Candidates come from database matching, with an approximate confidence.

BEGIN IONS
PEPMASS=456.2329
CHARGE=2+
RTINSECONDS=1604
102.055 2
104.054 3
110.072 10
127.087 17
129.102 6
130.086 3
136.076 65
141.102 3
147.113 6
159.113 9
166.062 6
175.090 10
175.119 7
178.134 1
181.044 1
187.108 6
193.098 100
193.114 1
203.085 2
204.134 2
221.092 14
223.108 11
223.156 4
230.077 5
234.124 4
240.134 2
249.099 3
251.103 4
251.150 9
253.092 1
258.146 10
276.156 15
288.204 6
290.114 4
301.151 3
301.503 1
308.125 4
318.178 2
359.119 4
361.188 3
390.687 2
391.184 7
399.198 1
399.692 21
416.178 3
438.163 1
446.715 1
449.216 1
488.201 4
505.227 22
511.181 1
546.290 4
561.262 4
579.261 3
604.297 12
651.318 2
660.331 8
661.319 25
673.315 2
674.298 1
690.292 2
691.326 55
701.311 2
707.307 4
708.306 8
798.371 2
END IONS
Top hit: LHDEEIR
Certainty: fairly confident, 95%
Mods: none | Precursor error: +0.4 ppm | Explained intensity: 17%
Fragment assignments: E immonium (102.055); H immonium (110.072); y1 (175.119); a2 (223.156); b2 (251.150); y2 (288.204); y6-H2O++ (390.687); y6-NH3++ (391.184); y6++ (399.692); y4 (546.290); y5 (661.319); y6 (798.371)

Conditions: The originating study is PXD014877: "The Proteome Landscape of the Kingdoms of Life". Sample details: organism: Gallus gallus; fraction: high-pH fraction 7. Protease used: trypsin. Mass spectrometer: Q Exactive. Fragmentation method: HCD.